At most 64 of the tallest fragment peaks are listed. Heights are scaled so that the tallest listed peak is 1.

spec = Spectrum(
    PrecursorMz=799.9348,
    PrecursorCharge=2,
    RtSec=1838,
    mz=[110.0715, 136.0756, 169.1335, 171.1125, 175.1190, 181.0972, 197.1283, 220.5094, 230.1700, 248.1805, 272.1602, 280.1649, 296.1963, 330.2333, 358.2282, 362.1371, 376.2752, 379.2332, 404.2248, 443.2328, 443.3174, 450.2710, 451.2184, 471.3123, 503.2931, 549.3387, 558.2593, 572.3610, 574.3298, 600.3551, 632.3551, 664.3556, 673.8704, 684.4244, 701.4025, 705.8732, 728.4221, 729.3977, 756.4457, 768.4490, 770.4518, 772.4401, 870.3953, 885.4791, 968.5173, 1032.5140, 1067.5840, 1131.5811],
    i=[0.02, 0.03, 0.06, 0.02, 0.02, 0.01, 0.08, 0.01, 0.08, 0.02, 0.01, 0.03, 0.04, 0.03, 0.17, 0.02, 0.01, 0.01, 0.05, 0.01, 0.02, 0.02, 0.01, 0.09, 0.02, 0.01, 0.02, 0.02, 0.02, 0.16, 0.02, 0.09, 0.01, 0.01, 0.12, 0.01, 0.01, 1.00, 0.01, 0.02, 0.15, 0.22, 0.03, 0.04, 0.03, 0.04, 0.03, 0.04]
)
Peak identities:
770.45	y8
664.36	y13 2+
404.22	y4
885.48	y9
1032.51	y10
1131.58	y11
968.52	y10-CH4SO
1067.58	y11-CH4SO
175.12	y1
632.36	y13-CH4SO 2+
574.33	y6
171.11	b2
503.29	y5
450.27	b5-H2O
549.34	b6-H2O
272.16	b3
705.87	y14-H2O 2+
Call: LGTPVVM(+15.99)DPVAVGATR
Match probability: 99%
Precursor error: +3.3 ppm | Matched intensity: 21% | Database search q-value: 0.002

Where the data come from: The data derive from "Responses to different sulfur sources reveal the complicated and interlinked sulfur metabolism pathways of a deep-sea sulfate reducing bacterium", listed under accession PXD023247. This sample is of Oceanidesulfovibrio marinus origin. Sample details: run type: fraction series; strain: CS1; material: cells. The proteins were cleaved with trypsin. Fragmentation was carried out by HCD, with Q Exactive Plus as the instrument.